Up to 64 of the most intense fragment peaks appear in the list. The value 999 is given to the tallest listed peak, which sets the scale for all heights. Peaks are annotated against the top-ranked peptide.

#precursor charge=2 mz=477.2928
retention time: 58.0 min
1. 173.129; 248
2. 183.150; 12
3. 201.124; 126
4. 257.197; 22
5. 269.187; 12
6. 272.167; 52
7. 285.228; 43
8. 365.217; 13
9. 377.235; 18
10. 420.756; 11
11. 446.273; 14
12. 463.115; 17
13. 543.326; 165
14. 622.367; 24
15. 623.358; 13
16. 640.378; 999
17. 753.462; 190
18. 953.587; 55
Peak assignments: y4 446.273 | y5 +P 543.326 | y5²⁺ 272.167 | y6 +P 640.378 | y7 +I 753.462 | y7²⁺ 377.235 | b2 +TV 201.124 | y6-H2O 622.367 | y6-NH3 623.358 | a2 173.129 | internal IPPG 365.217
Top candidate: TVIPPGLTR (99%)
Elemental formula: C43H76N12O12; Matched intensity: 92%; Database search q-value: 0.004; Source protein: Splicing factor 1 (SF1, Q15637); Residues: 38-46; Organism: Homo sapiens; Stretches of unproven order: T1-V2, G6-R9

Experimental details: Organism of origin: Homo sapiens. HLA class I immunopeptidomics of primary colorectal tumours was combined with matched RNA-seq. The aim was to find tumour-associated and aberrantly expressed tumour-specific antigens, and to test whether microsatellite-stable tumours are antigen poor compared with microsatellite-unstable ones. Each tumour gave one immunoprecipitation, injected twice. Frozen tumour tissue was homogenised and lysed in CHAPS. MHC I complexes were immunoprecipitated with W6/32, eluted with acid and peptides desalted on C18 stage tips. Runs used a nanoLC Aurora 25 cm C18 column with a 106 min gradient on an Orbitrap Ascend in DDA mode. Sample details: material: primary tumor tissue (colon); clinical group: colorectal adenocarcinoma; extract: HLA class I peptides (W6/32 immunoprecipitation). Which protease was used? None; the peptides were measured undigested. The peptides were measured on Orbitrap Ascend.